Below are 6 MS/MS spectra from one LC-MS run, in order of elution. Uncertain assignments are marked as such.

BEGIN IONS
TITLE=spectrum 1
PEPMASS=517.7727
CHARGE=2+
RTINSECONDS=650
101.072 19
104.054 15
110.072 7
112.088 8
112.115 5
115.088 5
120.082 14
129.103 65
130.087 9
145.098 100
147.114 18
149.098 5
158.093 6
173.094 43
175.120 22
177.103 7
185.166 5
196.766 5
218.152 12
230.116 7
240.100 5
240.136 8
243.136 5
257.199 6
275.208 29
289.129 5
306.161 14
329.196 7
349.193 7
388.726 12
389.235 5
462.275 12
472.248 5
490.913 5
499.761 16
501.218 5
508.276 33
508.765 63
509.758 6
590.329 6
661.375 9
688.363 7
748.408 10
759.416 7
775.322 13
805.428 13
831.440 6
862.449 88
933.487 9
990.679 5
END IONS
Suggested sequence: TAGGSAQLMAK
Estimated confidence: high
Monoisotopic mass: 1033.5226 Da
Error: +7.9 ppm
Bond coverage: 10 of 10
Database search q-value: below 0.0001
Protein: Large ribosomal subunit protein uL2 (rplB, A0A8S0WLR4)
Position in protein: 157-167
Annotated peaks: 147.114 y1 | 218.152 y2 | 349.193 y3 | 462.275 y4 | 590.329 y5 | 661.375 y6 | 748.408 y7 | 805.428 y8 | 862.449 y9 | 933.487 y10 | 173.094 b2 | 230.116 b3 | 129.103 y1-H2O | 130.087 y1-NH3 | 145.098 a2 | 508.765 precursor-H2O^2 | 101.072 imm Q | 104.054 imm M

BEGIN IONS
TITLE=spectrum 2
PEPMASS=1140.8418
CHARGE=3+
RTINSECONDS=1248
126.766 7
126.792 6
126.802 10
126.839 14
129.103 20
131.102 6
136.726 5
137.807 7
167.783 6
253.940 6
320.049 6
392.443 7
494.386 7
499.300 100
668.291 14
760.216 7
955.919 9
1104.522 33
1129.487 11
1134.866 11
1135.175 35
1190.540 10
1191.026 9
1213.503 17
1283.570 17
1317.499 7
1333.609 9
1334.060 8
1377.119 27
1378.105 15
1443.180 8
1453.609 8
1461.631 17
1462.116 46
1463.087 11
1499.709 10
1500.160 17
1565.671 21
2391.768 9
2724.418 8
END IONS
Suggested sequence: KYMNMSTGQGDSRGPWNQGSGTSYESDPNLR
Estimated confidence: low
Annotated peaks: 499.300 y4 | 1104.522 y20^2 | 1190.540 y22^2 | 1333.609 y25^2 | 1377.119 y26^2 | 668.291 b5 | 1213.503 b11 | 955.919 b17^2 | 1461.631 b27^2 | 1135.175 precursor-NH3^3

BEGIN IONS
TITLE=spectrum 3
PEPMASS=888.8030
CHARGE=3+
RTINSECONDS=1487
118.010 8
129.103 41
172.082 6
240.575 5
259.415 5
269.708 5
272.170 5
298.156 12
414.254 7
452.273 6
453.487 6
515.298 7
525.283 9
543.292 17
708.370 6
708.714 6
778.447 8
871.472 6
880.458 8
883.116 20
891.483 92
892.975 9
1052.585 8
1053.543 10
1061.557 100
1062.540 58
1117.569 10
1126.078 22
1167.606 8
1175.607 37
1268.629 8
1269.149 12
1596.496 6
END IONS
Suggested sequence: KWVEPQDPEVAKAIELEENRQR
Estimated confidence: low
Annotated peaks: 891.483 y15^2 | 1061.557 y18^2 | 1126.078 y19^2 | 1175.607 y20^2 | 1268.629 y21^2 | 414.254 b3 | 543.292 b4 | 1117.569 y19-NH3^2 | 298.156 b2-NH3 | 525.283 b4-H2O | 515.298 a4 | 883.116 precursor-NH3^3

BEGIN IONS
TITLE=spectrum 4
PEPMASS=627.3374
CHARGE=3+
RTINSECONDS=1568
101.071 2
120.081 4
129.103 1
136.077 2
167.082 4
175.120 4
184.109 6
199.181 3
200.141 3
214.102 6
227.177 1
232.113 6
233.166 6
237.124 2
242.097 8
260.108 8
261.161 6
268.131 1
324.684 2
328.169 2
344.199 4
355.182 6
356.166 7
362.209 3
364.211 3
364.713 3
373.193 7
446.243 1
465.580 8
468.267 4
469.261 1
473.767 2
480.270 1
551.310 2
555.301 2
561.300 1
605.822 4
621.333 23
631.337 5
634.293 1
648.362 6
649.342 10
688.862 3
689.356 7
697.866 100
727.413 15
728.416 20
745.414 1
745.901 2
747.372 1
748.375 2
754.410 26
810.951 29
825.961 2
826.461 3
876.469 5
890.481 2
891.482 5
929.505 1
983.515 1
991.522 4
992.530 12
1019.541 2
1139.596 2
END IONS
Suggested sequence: QMILPSTYGQIPGYRR
Estimated confidence: high
Monoisotopic mass: 1878.9774 Da
Error: +6.9 ppm
Bond coverage: 11 of 15
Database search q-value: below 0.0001
Protein: Uncharacterized protein (DEACI_1604, A0A8S0WXG5)
Position in protein: 210-225
Annotated peaks: 175.120 y1 | 551.310 y4 | 648.362 y5 | 324.684 y5^2 | 473.767 y8^2 | 555.301 y9^2 | 605.822 y10^2 | 649.342 y11^2 | 697.866 y12^2 | 754.410 y13^2 | 810.951 y14^2 | 876.469 y15^2 | 260.108 b2 | 373.193 b3 | 631.337 y5-NH3 | 929.505 y8-NH3 | 688.862 y12-H2O^2 | 689.356 y12-NH3^2 | 745.901 y13-NH3^2 | 242.097 b2-H2O | 355.182 b3-H2O | 356.166 b3-NH3 | 468.267 b4-H2O | 101.071 a1 | 232.113 a2 | 621.333 precursor-H2O^3 | 199.181 int. IL-CO | 227.177 int. IL | 136.077 imm Y
Another precursor seems to contribute: IFTYPVADAVR, charge 2, m/z 626.34; its peaks: 261.161 b2 | 362.209 b3 | 727.413 y7 | 890.481 y8 | 991.522 y9

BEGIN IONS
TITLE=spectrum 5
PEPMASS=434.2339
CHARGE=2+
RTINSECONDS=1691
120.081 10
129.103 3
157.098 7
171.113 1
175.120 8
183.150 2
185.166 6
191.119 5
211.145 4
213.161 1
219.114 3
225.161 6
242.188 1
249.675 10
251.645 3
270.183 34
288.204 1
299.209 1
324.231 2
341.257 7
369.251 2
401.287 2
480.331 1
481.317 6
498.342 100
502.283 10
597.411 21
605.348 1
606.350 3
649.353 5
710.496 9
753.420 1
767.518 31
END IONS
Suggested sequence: AFFPVMR
Estimated confidence: fairly high
Monoisotopic mass: 866.4473 Da
Error: +6.9 ppm
Bond coverage: 3 of 6
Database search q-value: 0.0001
Protein: Methylenetetrahydrofolate reductase (DEACI_0514, A0A8S0X389)
Position in protein: 378-384
Annotated peaks: 175.120 y1 | 502.283 y4 | 251.645 y4^2 | 649.353 y5 | 219.114 b2 | 191.119 a2 | 120.081 imm F
Another precursor seems to contribute: VGLVPILR, charge 2, m/z 433.80; its peaks: 157.098 b2 | 270.183 b3 | 288.204 y2 | 369.251 b4 | 401.287 y3 | 498.342 y4 | 597.411 y5 | 710.496 y6 | 767.518 y7

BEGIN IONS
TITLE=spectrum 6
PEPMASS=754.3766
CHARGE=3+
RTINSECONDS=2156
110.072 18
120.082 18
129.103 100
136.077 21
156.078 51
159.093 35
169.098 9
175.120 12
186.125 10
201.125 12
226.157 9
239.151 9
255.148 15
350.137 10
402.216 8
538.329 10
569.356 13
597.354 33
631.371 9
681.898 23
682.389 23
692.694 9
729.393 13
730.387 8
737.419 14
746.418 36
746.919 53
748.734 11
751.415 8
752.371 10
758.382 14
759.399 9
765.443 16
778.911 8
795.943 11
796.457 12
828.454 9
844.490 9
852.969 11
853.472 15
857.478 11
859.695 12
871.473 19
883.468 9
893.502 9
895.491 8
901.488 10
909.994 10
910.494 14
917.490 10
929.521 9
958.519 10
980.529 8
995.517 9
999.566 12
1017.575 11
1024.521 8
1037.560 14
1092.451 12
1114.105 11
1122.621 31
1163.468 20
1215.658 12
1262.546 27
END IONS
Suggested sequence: ADYFAHNASDAVKIADGIFVH
Estimated confidence: high
Monoisotopic mass: 2260.0913 Da
Error: +7.4 ppm
Bond coverage: 10 of 20
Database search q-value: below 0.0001
Protein: Cobalamin (Vitamin B12)-binding domain protein (DEACI_1432, A0A8S0W7H8)
Position in protein: 189-209
Annotated peaks: 156.078 y1 | 255.148 y2 | 402.216 y3 | 758.382 y7 | 871.473 y8 | 999.566 y9 | 778.911 y15^2 | 350.137 b3 | 1092.451 b10 | 1163.468 b11 | 1262.546 b12 | 752.371 b14^2 | 853.472 y8-H2O | 110.072 imm H | 120.082 imm F | 136.077 imm Y
Another precursor seems to contribute: VRPPFPAQSGLWGKPTNINNVETWANVPHILRR, charge 5, m/z 753.82; its peaks: 175.120 y1 | 597.354 b5 | 765.443 b7 | 893.502 b8 | 1037.560 b10

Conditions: Taxon: Acididesulfobacillus acetoxydans. Digest: trypsin. Instrument = Orbitrap Exploris 480; fragmentation = HCD.